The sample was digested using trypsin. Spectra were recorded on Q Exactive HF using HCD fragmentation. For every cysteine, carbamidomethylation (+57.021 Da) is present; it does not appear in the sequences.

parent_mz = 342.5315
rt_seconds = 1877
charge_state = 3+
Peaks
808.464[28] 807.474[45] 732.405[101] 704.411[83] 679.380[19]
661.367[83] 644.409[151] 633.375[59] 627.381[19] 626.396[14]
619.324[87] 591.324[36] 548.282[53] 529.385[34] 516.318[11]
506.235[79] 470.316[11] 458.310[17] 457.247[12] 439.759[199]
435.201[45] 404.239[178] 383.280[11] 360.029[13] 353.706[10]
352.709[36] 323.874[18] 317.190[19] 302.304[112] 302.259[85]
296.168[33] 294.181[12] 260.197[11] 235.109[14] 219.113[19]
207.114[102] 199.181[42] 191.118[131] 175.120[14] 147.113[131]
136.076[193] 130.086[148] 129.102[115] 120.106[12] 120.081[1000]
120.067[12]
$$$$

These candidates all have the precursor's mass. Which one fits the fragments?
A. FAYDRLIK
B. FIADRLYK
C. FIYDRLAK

A. Counting the matched b and y ions gives 8 for A, 2 for B and 2 for C.

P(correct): 0.99
Explained peaks: imm F at 120.081; y1-18 at 129.102; y1-17 at 130.086; imm Y at 136.076; y1 at 147.113; a2 at 191.118; int. AY-28 at 207.114; b2 at 219.113; int. AY at 235.109; y2 at 260.197; int. RLI at 383.280; y6(2+) at 404.239; int. YDR at 435.201; y7(2+) at 439.759; int. AYDR at 506.235; y4 at 529.385; int. YDRL at 548.282; y5-18 at 626.396; y5-17 at 627.381; y5 at 644.409; y6 at 807.474